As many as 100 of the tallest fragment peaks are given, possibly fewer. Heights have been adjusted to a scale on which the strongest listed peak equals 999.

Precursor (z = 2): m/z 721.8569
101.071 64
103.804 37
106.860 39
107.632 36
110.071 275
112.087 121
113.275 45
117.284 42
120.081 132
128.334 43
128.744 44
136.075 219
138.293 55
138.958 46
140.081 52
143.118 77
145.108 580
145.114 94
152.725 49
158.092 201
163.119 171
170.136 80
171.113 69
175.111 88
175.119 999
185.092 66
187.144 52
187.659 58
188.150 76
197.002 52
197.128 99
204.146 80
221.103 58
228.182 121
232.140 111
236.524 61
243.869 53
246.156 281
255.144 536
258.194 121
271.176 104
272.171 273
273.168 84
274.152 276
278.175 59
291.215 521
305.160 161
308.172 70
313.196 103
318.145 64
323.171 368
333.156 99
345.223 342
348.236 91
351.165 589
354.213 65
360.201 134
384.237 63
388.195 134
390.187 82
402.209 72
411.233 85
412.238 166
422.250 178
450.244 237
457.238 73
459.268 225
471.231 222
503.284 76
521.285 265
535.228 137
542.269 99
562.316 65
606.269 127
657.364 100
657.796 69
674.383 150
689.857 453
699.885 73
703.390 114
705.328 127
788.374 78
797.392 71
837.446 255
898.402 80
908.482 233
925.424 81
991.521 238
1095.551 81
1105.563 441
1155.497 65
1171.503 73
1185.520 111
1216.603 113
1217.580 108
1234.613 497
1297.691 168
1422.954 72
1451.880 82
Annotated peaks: y(1)+ = 175.119, intact tag = 145.108, precursor-CH4SO++ = 689.857, y(10)-CH4SO+ = 1105.563, y(3)+ = 345.223, a(1)+ = 246.156, b(1)+ = 274.152, y(7)+ = 837.446, y(9)-CH4SO+ = 991.521, y(8)+ = 908.482, b(3)-CH4SO+ = 471.231, immonium Y = 136.075, y(1)-NH3+ = 158.092, y(6)+ = 674.383, b(3)+ = 535.228, b(2)+ = 388.195, a(2)+ = 360.201, b(4)+ = 606.269, b(5)-CH4SO+ = 705.328, immonium R-NH3 = 112.087, y(2)-NH3+ = 271.176, b(4)-CH4SO+ = 542.269, y(4)-NH3+ = 457.238
Likeliest peptide: [+144.1021]-ENM[+15.9949]AYTVEGIR
Match probability: 99%
Molecular formula: C58[13C]3H99N16[15N]O21S; Calculated mass: 1441.6993 Da; Error: -0.0 ppm; Share of listed intensity explained: 39%; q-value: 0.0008; Source protein: Cytochrome b-c1 complex subunit 2, mitochondrial (Uqcrc2, Q9DB77); Residues: 117-127; Measured neutral mass: 1441.699 Da

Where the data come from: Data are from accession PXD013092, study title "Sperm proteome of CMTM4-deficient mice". The material is from Mus musculus. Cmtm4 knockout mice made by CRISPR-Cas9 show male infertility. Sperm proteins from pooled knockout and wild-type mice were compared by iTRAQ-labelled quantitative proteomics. Recorded for this sample: material: sperm; itraq mix: Cmtm4 knockout and wild type. The enzyme used for digestion was trypsin. Source instrument: Q Exactive.